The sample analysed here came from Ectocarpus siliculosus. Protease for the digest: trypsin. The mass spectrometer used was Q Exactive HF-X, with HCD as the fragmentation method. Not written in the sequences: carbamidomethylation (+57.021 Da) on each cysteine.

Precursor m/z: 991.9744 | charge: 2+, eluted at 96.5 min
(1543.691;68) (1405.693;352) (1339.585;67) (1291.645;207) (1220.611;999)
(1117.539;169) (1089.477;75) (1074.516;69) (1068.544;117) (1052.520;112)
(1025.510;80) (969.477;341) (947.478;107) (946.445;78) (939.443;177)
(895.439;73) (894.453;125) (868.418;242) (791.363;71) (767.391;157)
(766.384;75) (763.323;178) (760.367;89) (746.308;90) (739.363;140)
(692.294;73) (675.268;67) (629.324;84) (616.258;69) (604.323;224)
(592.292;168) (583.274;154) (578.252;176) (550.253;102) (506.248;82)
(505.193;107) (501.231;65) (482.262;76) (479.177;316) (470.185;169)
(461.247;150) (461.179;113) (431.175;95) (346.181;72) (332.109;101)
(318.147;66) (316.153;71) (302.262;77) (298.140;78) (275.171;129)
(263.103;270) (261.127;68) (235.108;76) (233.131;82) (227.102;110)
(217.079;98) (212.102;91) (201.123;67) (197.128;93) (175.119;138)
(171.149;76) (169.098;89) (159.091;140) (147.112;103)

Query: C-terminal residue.
K = lysine.

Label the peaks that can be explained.
147.112: y1; 275.171: y3; 461.247: y4; 592.292: y5; 739.363: y6; 868.418: y7; 939.443: y8; 1052.520: y9; 1220.611: y11; 1291.645: y12; 1405.693: y13; 263.103: b2; 479.177: b4; 578.252: b5; 692.294: b6; 763.323: b7; 201.123: y2-NH3; 675.268: b6-NH3; 746.308: b7-NH3; 235.108: a2; 550.253: a5; 169.098: int(AP); 332.109: int(DTD); 431.175: int(DTDV); 482.262: int(PALAE); 159.091: imm. W

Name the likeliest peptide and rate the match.
FDTDVNAPALAEFMWGAK [99%]
Looks chimeric with: M[Oxidation]LDELQDDISNSDWDLVTTYPNAFR/3 at m/z 992.12, with 175.119: y1; 261.127: b2; 505.193: b4; 604.323: y5; 969.477: y8; 1068.544: y9; 1089.477: b9